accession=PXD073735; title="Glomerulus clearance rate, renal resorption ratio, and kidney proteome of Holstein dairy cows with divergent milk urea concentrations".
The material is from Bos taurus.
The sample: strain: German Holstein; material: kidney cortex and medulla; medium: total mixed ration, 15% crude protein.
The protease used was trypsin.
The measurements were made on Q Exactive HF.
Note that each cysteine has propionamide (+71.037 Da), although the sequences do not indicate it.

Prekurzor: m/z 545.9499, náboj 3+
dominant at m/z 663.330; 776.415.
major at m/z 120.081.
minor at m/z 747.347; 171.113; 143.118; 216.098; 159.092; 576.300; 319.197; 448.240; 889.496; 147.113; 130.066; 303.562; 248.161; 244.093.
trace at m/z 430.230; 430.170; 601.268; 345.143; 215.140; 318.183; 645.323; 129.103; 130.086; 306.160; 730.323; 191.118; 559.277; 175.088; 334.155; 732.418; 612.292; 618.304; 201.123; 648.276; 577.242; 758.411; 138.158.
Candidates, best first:
- VAFWNELLSQEATK [high, 99%]
Formula: C75H114N18O23
Error: -1.6 ppm
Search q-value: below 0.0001
Source protein: Carboxylic ester hydrolase (BREH1, F6RL89)
Taxon: Bos taurus
Matched peaks:
120.081,F immonium
129.103,y(1)-H2O
130.086,y(1)-NH3
143.118,a(2)
147.113,y(1)
159.092,W immonium
171.113,b(2)
201.123,int. LS
216.098,int. SQ
244.093,int. NE
248.161,y(2)
306.160,int. FW-CO
318.183,b(3)
319.197,y(3)
334.155,int. FW
345.143,int. SQE
430.170,int. WNE
430.230,y(4)-H2O
448.240,y(4)
559.277,y(5)-NH3
576.300,y(5)
577.242,int. FWNE
618.304,b(5)
645.323,y(6)-H2O
663.330,y(6)
730.323,b(6)-NH3
747.347,b(6)
758.411,y(7)-H2O
776.415,y(7)
889.496,y(8)